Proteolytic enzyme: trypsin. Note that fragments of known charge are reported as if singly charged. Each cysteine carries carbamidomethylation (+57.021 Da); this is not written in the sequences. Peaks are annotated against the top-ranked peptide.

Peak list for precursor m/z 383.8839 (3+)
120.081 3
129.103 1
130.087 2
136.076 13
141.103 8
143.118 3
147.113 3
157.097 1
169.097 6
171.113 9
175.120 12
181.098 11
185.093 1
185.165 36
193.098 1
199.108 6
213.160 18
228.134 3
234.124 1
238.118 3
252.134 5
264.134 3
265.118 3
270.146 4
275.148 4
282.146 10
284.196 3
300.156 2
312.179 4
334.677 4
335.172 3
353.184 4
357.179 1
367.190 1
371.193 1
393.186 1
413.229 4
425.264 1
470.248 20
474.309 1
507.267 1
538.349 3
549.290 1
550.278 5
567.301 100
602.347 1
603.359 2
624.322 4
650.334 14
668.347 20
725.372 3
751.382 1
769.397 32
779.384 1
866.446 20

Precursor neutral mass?
First m/z − 1.00728, then × 3: 1148.630 Da.

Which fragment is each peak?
[(175.120, "y1 +R"), (312.179, "y2 +H"), (413.229, "y3 +T"), (470.248, "y4 +G"), (567.301, "y5 +P"), (668.347, "y6 +T"), (334.677, "y6++"), (769.397, "y7 +T"), (866.446, "y8 +P"), (213.160, "b2 +LV"), (284.196, "b3 +A"), (549.290, "y5-H2O"), (550.278, "y5-NH3"), (275.148, "y5-H2O++"), (650.334, "y6-H2O"), (751.382, "y7-H2O"), (185.165, "a2"), (141.103, "internal-AP-CO"), (143.118, "internal-VA-CO"), (169.097, "internal-AP"), (171.113, "internal-VA"), (181.098, "internal-PT-H2O"), (199.108, "internal-PT"), (252.134, "internal-APT-H2O"), (270.146, "internal-APT"), (282.146, "internal-PTT-H2O"), (300.156, "internal-PTT"), (357.179, "internal-TTPG"), (371.193, "internal-APTT"), (393.186, "internal-PGTH")]

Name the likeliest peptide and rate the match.
LVAPTTPGTHR (99%)

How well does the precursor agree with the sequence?
The calculated m/z comes out at 383.8840, for an error of -0.3 ppm.

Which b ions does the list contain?
b2 and b3.

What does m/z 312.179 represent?
The ion y2 accounts for m/z 312.179: the last 2 residues (HR), charge 1+.